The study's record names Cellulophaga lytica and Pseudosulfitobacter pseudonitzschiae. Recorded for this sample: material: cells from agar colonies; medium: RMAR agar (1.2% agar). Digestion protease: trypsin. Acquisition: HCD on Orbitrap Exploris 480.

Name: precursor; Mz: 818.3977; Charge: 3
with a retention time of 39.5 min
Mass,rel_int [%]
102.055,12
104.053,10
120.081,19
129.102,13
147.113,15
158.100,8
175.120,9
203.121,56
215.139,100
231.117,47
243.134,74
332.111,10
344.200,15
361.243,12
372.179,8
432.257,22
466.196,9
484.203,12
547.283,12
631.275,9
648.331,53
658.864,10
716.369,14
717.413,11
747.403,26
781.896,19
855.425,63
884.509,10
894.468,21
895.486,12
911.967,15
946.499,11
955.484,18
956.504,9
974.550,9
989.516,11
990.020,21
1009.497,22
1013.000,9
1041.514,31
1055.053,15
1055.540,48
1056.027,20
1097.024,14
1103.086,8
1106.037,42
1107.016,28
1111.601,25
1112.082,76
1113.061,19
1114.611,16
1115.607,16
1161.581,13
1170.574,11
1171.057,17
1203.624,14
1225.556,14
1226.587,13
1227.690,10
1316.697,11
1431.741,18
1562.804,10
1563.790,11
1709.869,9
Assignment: LEEGDSIFMDLNDEKNELTIK (near certain)
Modified residues: none
Bonds covered: 14 of 20
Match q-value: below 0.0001
Taxon: Cellulophaga lytica
Fragment ions: imm E = 102.055, imm M = 104.053, imm F = 120.081, y1-H2O = 129.102, y1 = 147.113, a2 = 215.139, b2 = 243.134, y3 = 361.243, b3 = 372.179, y11++ = 658.864, y12++ = 716.369, y6 = 717.413, y13++ = 781.896, y14++ = 855.425, y15++ = 911.967, y16++ = 955.484, y8 = 974.550, y17++ = 1013.000, y18++ = 1041.514, y19-H2O++ = 1097.024, y19++ = 1106.037, y10 = 1203.624, y11 = 1316.697, y12 = 1431.741, y13 = 1562.804, y14 = 1709.869
Further peaks fit a co-eluting peptide: MVLMSSRPIVLSEDFVTDSAVR (3+, m/z 818.10): y1 = 175.120, b2 = 231.117, b3 = 344.200, y4 = 432.257, y5 = 547.283, y6 = 648.331, y7 = 747.403, y8 = 894.468, y9 = 1009.497, b10 = 1114.611